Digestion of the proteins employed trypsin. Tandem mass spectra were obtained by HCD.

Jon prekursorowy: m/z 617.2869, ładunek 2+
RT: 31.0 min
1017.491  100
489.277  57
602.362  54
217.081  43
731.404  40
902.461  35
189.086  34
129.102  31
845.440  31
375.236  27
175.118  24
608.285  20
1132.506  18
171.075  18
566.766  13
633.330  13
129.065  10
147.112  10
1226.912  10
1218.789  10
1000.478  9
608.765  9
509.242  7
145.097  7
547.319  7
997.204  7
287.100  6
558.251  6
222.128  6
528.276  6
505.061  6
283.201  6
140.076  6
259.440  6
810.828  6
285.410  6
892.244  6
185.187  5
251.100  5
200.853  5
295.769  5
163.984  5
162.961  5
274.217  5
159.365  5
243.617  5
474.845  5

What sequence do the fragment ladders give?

Converting the precursor at m/z 617.2869 (2+) to neutral mass gives 1232.559 Da.

Series: y; read from: C-terminus; start: water plus a proton (19.018):
y1 175.118: +156.100 = R
y3 375.236: +200.118 = a gap that fits L/I + S, or T + V (order open)
y4 489.277: +114.041 = N
y5 602.362: +113.085 = L/I
y6 731.404: +129.042 = E
y7 845.440: +114.036 = N
y8 902.461: +57.021 = G
y9 1017.491: +115.030 = a mass that would fit D
y10 1132.506: +115.015 = D
MH+ exceeds the last y ion by 101.06, corresponding to T

The steps fix TD(115.030 Da)GNELN(200.118 Da)R, where a mass stands for residues that they leave open. Mass does not tell L from I, so L stands for either.

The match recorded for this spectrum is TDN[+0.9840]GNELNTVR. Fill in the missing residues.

115.030: N[+0.9840], 115.027 by calculation
200.118: TV, 200.116 by calculation
The whole peptide comes to 1232.563 Da, against 1232.559 measured.

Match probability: 99%
Labelled peaks:
* 175.118 = y1
* 375.236 = y3
* 489.277 = y4
* 602.362 = y5
* 731.404 = y6
* 845.440 = y7
* 902.461 = y8
* 1017.491 = y9
* 509.242 = y9^2+
* 1132.506 = y10
* 566.766 = y10^2+
* 217.081 = b2
* 1000.478 = y9-NH3
* 558.251 = y10-NH3^2+
* 189.086 = a2
* 608.285 = p-H2O^2+
* 608.765 = p-NH3^2+
* 287.100 = internal N[+0.9840]GN